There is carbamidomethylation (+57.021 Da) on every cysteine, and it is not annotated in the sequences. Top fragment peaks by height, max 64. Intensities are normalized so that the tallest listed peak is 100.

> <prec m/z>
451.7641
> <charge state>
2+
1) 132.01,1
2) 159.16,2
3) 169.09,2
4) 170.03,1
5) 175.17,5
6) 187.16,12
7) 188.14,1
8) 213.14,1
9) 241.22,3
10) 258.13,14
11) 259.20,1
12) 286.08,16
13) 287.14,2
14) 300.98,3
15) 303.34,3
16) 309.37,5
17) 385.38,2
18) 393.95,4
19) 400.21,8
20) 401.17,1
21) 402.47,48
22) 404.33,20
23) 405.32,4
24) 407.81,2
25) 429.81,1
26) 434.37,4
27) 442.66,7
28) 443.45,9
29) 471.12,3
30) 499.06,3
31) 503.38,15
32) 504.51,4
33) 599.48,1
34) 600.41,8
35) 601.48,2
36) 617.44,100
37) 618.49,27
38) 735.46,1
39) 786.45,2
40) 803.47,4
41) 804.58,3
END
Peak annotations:
159.16: W immonium
175.17: y1
258.13: a2
286.08: b2
303.34: y2
309.37: y5^2
400.21: b3
401.17: b3+i
402.47: y6^2
404.33: y3
405.32: y3+i
503.38: y4
504.51: y4+i
617.44: y5
618.49: y5+i
803.47: y6
804.58: y6+i
Proposed peptides:
#1 VWNVTKR - 99%
Modifications: none; Molecular formula: C41H67N13O10; Mass error: +0.3 ppm; Share of listed intensity explained: 78%; Bonds covered: 6 of 6; Measured neutral mass: 901.514 Da; Residues whose order the peaks leave open: none

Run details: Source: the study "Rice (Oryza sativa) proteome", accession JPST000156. Sample organism: Oryza sativa. Shotgun proteogenomics of undifferentiated cultured rice cells to build a proteome database that maps peptides to the rice genome and finds novel gene features. Tryptic digests were analysed unfractionated or after strong cation exchange or isoelectric focusing fractionation. The sample: material: undifferentiated cultured cells; extract: tryptic digest. Digested with trypsin. Instrument | LTQ Orbitrap. Expect fragment mass errors of up to 0.5 m/z.